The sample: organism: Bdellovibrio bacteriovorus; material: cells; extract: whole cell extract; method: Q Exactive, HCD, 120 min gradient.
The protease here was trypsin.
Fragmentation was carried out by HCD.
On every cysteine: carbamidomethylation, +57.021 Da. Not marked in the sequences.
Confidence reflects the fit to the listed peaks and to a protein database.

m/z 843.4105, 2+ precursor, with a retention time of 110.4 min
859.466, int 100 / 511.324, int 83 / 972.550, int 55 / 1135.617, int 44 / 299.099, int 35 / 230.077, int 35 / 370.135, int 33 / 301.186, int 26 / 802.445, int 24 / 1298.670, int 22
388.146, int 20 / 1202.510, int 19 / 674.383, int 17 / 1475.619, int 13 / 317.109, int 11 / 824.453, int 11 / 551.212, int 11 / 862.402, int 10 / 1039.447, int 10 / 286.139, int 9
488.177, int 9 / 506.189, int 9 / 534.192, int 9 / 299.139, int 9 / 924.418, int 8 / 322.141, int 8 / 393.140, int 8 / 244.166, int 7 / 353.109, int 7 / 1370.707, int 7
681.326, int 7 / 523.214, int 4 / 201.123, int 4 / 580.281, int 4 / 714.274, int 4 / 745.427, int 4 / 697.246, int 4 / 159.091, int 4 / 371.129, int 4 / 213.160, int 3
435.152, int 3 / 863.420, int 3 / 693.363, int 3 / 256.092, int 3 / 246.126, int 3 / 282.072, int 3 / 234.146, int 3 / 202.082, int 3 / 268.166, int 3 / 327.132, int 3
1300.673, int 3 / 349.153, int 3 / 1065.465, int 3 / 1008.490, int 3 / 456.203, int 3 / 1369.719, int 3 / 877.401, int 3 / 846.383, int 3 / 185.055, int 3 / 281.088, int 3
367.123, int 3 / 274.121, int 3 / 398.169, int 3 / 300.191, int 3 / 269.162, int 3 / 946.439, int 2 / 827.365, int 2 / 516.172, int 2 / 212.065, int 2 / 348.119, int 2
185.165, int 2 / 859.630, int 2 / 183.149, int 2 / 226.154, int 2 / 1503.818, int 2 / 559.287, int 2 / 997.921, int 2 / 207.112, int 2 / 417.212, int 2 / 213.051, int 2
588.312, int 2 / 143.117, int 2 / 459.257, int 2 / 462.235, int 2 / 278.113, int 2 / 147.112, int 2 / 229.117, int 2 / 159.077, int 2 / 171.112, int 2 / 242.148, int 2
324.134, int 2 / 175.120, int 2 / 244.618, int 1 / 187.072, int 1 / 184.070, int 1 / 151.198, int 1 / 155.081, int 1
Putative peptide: NDSAYYIGGAYPLGPK 0.99
Modified residues: none | Theoretical neutral mass: 1684.8097 Da | Precursor mass error: -1.9 ppm | Explained intensity: 70% | Taxon: Bdellovibrio bacteriovorus | Order not shown by the fragments: N1-D2, P12-L13
Assigned peaks:
143.117: internal IG-CO
147.112: y1+
155.081: internal GP
159.077: internal SA
171.112: internal IG
202.082: a2+
212.065: b2-H2O+
213.051: b2-NH3+
226.154: y2-H2O+
230.077: b2+
244.166: y2+
268.166: internal PLG
299.099: b3-H2O+
299.139: internal YY-CO
301.186: y3+
317.109: b3+
322.141: internal SAY
327.132: internal YY
349.153: internal GGAY
370.135: b4-H2O+
388.146: b4+
398.169: internal AYY
511.324: y5+
523.214: a5+
551.212: b5+
674.383: y6+
697.246: b6-NH3+
714.274: b6+
745.427: y7+
802.445: y8+
827.365: b7+
859.466: y9+
972.550: y10+
1135.617: y11+
1298.670: y12+
1369.719: y13+
Probable second peptide in the scan: VLSWYDNETGFSNR, charge 2, m/z 844.39; its peaks: y1+ 175.120, b2+ 213.160, b3+ 300.191, y5+ 580.281, y6+ 681.326, y8+ 924.418, y9+ 1039.447, y10+ 1202.510, y12+ 1475.619